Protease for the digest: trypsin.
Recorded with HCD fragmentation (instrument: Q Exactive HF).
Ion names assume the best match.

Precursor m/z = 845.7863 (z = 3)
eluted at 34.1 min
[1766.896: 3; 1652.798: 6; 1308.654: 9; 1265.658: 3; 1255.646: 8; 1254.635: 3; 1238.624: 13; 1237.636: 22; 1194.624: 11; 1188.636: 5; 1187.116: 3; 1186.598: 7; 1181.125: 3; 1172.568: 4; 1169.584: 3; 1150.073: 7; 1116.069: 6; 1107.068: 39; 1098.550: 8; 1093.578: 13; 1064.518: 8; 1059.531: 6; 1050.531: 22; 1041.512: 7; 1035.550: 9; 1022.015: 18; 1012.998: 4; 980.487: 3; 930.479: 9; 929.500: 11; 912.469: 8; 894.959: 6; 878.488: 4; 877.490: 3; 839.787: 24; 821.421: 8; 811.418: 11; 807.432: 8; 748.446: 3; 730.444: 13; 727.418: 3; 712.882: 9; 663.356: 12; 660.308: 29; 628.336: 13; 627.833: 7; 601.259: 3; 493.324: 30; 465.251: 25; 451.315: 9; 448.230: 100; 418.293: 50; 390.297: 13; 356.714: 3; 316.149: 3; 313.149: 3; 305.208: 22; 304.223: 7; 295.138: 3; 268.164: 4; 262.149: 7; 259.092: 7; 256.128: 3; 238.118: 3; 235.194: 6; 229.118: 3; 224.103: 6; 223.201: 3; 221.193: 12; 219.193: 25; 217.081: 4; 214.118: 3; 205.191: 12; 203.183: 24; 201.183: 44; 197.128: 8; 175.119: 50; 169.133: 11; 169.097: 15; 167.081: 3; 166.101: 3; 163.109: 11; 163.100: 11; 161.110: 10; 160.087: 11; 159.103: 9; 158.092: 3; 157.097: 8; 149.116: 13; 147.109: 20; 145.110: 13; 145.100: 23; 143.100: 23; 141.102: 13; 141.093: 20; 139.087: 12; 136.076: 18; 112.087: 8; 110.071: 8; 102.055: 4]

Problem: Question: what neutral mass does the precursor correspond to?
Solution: The m/z less the proton mass (1.00728), all multiplied by 3, is 2534.337 Da.

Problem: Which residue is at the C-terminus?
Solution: The residue is arginine (R).

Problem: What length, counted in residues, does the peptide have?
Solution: A total of 20 residues.

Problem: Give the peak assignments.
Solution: [(175.119, "y1"), (262.149, "y2"), (448.230, "y3"), (660.308, "y5"), (929.500, "y7"), (465.251, "y7++"), (1254.635, "y10"), (627.833, "y10++"), (663.356, "y11++"), (712.882, "y12++"), (980.487, "y17++"), (1059.531, "y19++"), (418.293, "b1"), (748.446, "b5"), (1181.125, "b19++"), (158.092, "y1-NH3"), (912.469, "y7-NH3"), (1041.512, "y8-NH3"), (1237.636, "y10-NH3"), (1308.654, "y11-NH3"), (1022.015, "y18-H2O++"), (1050.531, "y19-H2O++"), (730.444, "b5-H2O"), (1093.578, "b8-H2O"), (1035.550, "b17-H2O++"), (390.297, "a1"), (839.787, "parent-H2O+++"), (141.102, "internal-AP-CO"), (169.097, "internal-AP"), (169.133, "internal-PV-CO"), (197.128, "internal-PV"), (217.081, "internal-SE"), (229.118, "internal-EV"), (268.164, "internal-VAP"), (316.149, "internal-SEV"), (102.055, "immonium E"), (112.087, "immonium R-NH3")]

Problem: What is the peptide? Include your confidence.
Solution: [+304.2054]-LGTTAFSEVAPVELRPDWSR
Confidence: near certain